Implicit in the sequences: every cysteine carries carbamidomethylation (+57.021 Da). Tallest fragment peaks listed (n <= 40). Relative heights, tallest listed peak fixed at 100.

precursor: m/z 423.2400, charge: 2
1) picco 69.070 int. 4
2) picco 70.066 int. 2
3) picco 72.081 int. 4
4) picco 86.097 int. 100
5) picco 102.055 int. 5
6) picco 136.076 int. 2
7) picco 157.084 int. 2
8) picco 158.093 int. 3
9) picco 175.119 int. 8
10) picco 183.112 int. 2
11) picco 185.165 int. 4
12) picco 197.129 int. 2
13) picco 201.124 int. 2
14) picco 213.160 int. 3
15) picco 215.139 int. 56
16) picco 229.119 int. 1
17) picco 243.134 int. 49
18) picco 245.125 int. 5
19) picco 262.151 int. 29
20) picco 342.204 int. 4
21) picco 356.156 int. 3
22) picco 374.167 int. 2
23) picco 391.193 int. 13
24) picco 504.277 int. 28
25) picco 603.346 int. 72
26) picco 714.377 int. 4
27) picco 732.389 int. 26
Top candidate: IEVLESR
Match confidence: 99%
Elemental formula: C36H64N10O13
Monoisotopic mass: 844.4654 Da
Mass error: +0.0 ppm
Explained intensity: 96%
Cleavages seen: 6 of 6
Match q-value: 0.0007
Labelled peaks:
175.119	y1
262.151	y2
391.193	y3
504.277	y4
603.346	y5
732.389	y6
243.134	b2
342.204	b3
158.093	y1-NH3
245.125	y2-NH3
374.167	y3-NH3
714.377	y6-H2O
215.139	a2
185.165	internal VL-CO
201.124	internal EV-CO
213.160	internal VL
229.119	internal EV
72.081	immonium V
86.097	immonium L/I
102.055	immonium E

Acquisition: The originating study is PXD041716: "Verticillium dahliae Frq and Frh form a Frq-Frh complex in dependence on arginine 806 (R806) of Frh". The sample was prepared from Verticillium dahliae JR2. enzyme=trypsin. Spectrometer: Q Exactive HF. Where isotope peaks gave a fragment's charge, it was converted to its singly charged m/z.